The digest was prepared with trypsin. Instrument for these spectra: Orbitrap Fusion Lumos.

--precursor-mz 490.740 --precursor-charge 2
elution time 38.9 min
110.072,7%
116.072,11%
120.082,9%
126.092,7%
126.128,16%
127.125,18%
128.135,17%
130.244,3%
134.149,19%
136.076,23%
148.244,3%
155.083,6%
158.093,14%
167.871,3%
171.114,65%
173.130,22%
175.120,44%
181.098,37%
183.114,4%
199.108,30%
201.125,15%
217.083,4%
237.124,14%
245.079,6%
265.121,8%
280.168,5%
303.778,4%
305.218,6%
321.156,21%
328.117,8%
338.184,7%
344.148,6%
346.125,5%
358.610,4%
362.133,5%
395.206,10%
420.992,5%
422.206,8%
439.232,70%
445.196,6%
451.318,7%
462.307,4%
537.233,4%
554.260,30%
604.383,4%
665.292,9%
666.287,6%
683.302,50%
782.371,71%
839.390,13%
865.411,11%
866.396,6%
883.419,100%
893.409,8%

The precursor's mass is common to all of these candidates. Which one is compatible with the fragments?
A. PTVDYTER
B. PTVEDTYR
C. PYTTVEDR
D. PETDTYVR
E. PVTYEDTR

Answer: B
Number of matched b and y ions: 5 for A, 8 for B, 2 for C, 2 for D and 3 for E.

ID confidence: 0.99
Ion assignments: 175.120 -> y1 +R, 338.184 -> y2 +Y, 439.232 -> y3 +T, 554.260 -> y4 +D, 683.302 -> y5 +E, 782.371 -> y6 +V, 883.419 -> y7 +T, 199.108 -> b2 +PT, 158.093 -> y1-NH3, 321.156 -> y2-NH3, 422.206 -> y3-NH3, 537.233 -> y4-NH3, 665.292 -> y5-H2O, 865.411 -> y7-H2O, 866.396 -> y7-NH3, 181.098 -> b2-H2O, 280.168 -> b3-H2O, 171.114 -> a2, 173.130 -> TV-CO internal, 183.114 -> TV-H2O internal, 201.125 -> TV internal, 217.083 -> DT internal, 237.124 -> TY-CO internal, 245.079 -> ED internal, 265.121 -> TY internal, 328.117 -> EDT-H2O internal, 344.148 -> VED internal, 346.125 -> EDT internal, 445.196 -> TVED internal, 136.076 -> imm Y